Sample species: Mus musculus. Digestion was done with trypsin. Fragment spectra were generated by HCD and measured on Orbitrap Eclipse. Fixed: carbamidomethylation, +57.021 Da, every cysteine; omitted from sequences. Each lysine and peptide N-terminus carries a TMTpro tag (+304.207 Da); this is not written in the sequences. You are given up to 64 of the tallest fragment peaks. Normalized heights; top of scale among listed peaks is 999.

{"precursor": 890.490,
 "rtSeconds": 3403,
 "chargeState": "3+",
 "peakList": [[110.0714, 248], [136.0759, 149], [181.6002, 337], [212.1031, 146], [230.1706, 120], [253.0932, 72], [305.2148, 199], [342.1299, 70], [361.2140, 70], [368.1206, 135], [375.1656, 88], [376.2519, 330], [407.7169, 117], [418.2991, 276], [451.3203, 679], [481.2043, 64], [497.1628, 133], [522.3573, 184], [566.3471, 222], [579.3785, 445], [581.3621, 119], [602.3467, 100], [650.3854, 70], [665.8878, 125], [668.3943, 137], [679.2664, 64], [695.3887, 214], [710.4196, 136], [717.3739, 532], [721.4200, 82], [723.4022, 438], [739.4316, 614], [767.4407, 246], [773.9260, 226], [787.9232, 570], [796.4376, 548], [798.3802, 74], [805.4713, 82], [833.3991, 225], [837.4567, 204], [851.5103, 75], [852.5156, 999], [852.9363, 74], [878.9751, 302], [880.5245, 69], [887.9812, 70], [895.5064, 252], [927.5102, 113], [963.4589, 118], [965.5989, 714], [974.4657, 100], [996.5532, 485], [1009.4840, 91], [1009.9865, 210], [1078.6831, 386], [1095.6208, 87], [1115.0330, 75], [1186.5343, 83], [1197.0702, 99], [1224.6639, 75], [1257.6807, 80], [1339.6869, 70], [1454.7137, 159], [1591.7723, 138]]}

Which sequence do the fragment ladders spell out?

Precursor neutral mass is 2668.448 Da (m/z 890.490, charge state 3+).

Beginning at water plus a proton (19.018), read the y ions from the C-terminus:
y1 451.3203: +432.3025 = K(+304.21)
y2 566.3471: +115.0268 = D
y3 695.3887: +129.0416 = E
y4 796.4376: +101.0489 = T
y5 895.5064: +99.0688 = V
y6 996.5532: +101.0468 = T
y7 1095.6208: +99.0676 = V
y8 1224.6639: +129.0431 = E
y9 1339.6869: +115.0230 = D
y10 1454.7137: +115.0268 = D
y11 1591.7723: +137.0586 = H
MH+ exceeds the last y ion by 1077.68, corresponding to a stretch that the mass alone does not identify

The b ladder begins at 1.007 (a proton) and is read from the N-terminus:
b1 418.2991: +417.2918 = L/I with the terminal +304.21
b2 581.3621: +163.0630 = Y
b3 668.3943: +87.0322 = S
b4 739.4316: +71.0373 = A
b5 852.5156: +113.0840 = L/I
b6 965.5989: +113.0833 = L/I
b7 1078.6831: +113.0842 = L/I

The peptide comes out as IYSALILHDDEVTVTEDK, calculated mass 2668.446 Da. Caveat: nothing in these steps tells L from I.

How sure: 99%
Labelled peaks: 852.5156 b5 | 965.5989 b6 | 451.3203 y1 | 739.4316 b4 | 787.9232 b11(2+) | 796.4376 y4 | 996.5532 y6 | 723.4022 b10(2+) | 1078.6831 b7 | 878.9751 b13-H2O(2+) | 418.2991 b1 | 895.5064 y5 | 110.0714 imm(H) | 566.3471 y2 | 695.3887 y3 | 837.4567 b12(2+) | 305.2148 intact tag | 1454.7137 y10 | 136.0759 imm(Y) | 1591.7723 y11 | 668.3943 b3 | 368.1206 internal HDD | 497.1628 internal HDDE | 665.8878 b9(2+) | 581.3621 b2 | 1095.6208 y7 | 721.4200 b4-H2O | 1224.6639 y8 | 852.9363 y12(2+) | 253.0932 internal HD | 887.9812 b13(2+) | 1339.6869 y9 | 650.3854 b3-H2O | 481.2043 internal LHDD